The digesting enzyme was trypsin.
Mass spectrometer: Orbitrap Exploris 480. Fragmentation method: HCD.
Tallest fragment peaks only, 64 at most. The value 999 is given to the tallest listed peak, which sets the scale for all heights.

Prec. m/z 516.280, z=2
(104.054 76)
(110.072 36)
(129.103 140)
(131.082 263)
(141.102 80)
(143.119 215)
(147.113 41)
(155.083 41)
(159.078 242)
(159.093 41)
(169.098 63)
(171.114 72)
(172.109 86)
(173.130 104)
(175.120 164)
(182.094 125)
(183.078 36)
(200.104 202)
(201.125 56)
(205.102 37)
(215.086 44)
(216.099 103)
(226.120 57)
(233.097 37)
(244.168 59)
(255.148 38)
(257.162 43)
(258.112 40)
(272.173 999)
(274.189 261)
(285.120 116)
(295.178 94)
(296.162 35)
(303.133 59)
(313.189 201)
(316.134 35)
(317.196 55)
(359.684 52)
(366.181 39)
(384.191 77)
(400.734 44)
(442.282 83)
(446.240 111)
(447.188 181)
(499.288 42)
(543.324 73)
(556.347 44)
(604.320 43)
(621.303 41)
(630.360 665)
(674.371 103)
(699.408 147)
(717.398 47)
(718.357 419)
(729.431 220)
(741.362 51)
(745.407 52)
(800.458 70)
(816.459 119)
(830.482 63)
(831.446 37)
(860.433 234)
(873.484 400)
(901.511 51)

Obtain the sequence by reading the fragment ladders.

For the precursor at m/z 516.280 in charge state 2+, the neutral mass is 1030.545 Da.

Reading the y ions from the C-terminus, with water plus a proton (19.018) as the start:
y1 175.120: +156.102 = R
y3 317.196: +142.076 = perhaps A + A
y4 446.240: +129.044 = E
y6 630.360: +184.120 = maybe A + L/I; order not shown
y7 729.431: +99.071 = V
y8 816.459: +87.028 = S
y9 873.484: +57.025 = G
Mass difference, last y ion to MH+: 158.07 = maybe A + S, or G + T; order not shown

b series, N-terminal residue first, counted from a proton (1.007):
b2 159.078: +158.071 = maybe A + S, or G + T; order not shown
b3 216.099: +57.021 = G
b4 303.133: +87.034 = S

These steps get as far as {158.071}GSV{184.120}E{142.076}R, leaving the gaps open.

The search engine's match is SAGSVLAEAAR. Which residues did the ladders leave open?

158.071 = SA (calculated 158.069)
184.120 = LA (calculated 184.121)
142.076 = AA (calculated 142.074)
The whole peptide comes to 1030.541 Da, against 1030.545 measured.

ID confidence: 0.99
Assigned peaks: a(2) = 131.08; b(2) = 159.08; y(1) = 175.12; b(3) = 216.10; b(4)-H2O = 285.12; b(4) = 303.13; y(3) = 317.20; b(5)-H2O = 384.19; y(4) = 446.24; y(6) = 630.36; y(7) = 729.43; y(8) = 816.46; y(9) = 873.48